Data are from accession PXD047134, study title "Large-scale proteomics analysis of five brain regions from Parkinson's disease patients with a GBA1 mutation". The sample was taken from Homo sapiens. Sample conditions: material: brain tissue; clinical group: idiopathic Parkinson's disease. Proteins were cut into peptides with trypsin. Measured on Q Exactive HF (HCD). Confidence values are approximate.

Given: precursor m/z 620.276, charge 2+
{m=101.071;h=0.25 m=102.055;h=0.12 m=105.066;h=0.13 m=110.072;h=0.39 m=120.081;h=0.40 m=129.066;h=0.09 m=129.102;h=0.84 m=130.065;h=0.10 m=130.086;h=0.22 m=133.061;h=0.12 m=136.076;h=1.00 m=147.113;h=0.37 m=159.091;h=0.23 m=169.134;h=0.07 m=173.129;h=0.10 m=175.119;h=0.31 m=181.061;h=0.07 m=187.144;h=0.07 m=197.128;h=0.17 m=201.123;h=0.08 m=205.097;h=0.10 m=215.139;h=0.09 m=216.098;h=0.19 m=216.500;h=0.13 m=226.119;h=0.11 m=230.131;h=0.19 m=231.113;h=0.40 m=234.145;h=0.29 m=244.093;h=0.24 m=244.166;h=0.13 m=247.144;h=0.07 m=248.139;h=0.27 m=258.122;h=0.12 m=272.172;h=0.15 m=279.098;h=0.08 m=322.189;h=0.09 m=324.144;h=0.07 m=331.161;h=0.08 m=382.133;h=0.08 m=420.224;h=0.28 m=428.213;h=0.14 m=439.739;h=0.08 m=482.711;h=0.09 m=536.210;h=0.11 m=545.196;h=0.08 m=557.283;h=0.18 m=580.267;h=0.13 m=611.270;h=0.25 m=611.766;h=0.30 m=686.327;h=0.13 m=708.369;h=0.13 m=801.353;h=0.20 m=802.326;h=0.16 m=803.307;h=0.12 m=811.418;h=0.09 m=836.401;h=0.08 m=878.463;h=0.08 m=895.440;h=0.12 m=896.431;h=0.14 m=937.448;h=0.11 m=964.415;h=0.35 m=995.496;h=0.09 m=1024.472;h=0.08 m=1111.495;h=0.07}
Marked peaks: imm(Y) = 136.076, y1-H2O = 129.102, imm(F) = 120.081, imm(H) = 110.072, y1 = 147.113, y7 = 964.415, prec-NH3++ = 611.766, y2 = 234.145, y3 = 420.224, a2 = 248.139, a1 = 101.071, prec-H2O++ = 611.270, imm(W) = 159.091, y1-NH3 = 130.086, y6 = 801.353, y4 = 557.283, y5 = 686.327, imm(E) = 102.055, b6-NH3 = 803.307, b2-H2O = 258.122, b4-H2O = 536.210, y7++ = 482.711, DEH internal = 382.133, YDEH internal = 545.196, YD internal = 279.098, HW internal = 324.144
Likeliest peptide: QFYDEHWSK
Confidence: 0.99
Modified residues: none
Calculated monoisotopic mass: 1238.5356 Da
Matched intensity: 59%
Backbone bonds with an ion: 7 of 8
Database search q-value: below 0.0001
From protein: Cytoplasmic dynein 1 intermediate chain 1 (DYNC1I1, O14576)
Protein's organism: Homo sapiens